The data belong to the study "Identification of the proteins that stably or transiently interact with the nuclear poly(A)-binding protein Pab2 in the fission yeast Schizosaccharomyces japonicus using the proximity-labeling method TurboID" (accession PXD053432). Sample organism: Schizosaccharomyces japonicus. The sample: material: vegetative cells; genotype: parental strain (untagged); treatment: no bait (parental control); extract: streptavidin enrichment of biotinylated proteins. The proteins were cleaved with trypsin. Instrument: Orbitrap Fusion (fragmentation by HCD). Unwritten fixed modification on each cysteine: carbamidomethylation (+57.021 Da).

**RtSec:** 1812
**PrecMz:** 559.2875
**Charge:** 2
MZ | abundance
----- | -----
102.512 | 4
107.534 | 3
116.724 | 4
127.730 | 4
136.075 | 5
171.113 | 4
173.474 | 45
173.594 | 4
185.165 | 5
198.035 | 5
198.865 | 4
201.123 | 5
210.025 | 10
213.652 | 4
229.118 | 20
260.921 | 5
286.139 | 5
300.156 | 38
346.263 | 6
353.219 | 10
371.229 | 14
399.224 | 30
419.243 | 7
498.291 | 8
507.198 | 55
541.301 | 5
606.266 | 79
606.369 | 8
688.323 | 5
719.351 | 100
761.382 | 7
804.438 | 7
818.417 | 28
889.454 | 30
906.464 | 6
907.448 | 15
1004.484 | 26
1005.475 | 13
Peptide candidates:
1. IDAVIVGCDR 99%
Calculated mass: 1116.5597 Da; Share of listed intensity explained: 69%; Bonds covered: 6 of 9; Taxon: Schizosaccharomyces japonicus; Neutral mass: 1116.560 Da; Order not fixed by the main ion series: G7-R10
What each peak is: {"171.113": "AV internal", "201.123": "a2", "229.118": "b2", "286.139": "DAV internal", "300.156": "b3", "371.229": "a4", "399.224": "b4", "507.198": "y4", "606.266": "y5", "719.351": "y6", "818.417": "y7", "889.454": "y8", "1004.484": "y9"}